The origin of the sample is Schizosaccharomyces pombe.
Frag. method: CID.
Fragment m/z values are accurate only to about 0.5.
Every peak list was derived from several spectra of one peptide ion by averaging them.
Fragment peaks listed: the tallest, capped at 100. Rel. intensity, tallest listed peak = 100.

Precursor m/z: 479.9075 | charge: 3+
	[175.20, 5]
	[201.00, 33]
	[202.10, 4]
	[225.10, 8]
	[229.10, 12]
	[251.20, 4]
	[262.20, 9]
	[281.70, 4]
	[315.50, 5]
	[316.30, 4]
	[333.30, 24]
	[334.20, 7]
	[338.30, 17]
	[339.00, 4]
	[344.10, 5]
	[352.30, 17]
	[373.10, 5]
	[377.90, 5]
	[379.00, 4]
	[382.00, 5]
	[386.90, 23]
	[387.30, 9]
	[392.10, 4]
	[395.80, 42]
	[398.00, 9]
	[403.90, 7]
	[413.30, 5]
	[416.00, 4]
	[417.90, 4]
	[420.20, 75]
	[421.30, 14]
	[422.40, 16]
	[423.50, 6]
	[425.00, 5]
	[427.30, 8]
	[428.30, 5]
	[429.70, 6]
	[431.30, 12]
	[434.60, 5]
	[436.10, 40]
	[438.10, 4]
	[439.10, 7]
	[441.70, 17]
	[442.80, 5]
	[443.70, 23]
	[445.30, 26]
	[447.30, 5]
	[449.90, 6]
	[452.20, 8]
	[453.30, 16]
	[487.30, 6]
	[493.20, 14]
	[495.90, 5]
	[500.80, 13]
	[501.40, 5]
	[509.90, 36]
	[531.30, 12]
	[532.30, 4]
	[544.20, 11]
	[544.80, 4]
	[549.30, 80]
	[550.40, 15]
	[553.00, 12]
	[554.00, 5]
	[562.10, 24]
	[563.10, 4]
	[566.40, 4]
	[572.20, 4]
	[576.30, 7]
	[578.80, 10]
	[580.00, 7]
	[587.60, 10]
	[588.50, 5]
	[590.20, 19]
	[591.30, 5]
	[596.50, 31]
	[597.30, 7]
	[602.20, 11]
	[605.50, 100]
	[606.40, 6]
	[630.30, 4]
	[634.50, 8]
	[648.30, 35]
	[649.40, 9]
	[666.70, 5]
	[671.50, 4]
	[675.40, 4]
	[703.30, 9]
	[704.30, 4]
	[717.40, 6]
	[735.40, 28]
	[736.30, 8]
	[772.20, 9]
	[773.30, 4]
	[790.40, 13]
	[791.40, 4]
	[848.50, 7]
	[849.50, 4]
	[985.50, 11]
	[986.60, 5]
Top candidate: DLSHHLSVESASR (99%)
PTMs: none | Monoisotopic mass: 1436.7008 Da | Intensity explained: 63% | Protein's organism: Schizosaccharomyces pombe | Residues whose order the peaks leave open: none
Matched peaks: y1 175.20; y2 262.20; y3 333.30; y4 420.20; y5 549.30; y6 648.30; y7 735.40; y8 848.50; y9 985.50; y9(2+) 493.20; y10(2+) 562.10; y11(2+) 605.50; y12(3+) 441.70; b2 229.10; b4 453.30; b5 590.20; b6 703.30; b6(2+) 352.30; b7 790.40; b7(2+) 395.80; b8(2+) 445.30; b9(2+) 509.90; y5-18 531.30; y11-18(2+) 596.50; b9-18(2+) 500.80; a2 201.00; y10-18(2+) or b10(2+) 553.00; y4 iso1 421.30; y5 iso1 550.40; b5 iso1 591.30; y6 iso1 649.40; b6 iso1 704.30; y7 iso1 736.30; b7 iso1 791.40; y8 iso1 849.50; y9 iso1 986.60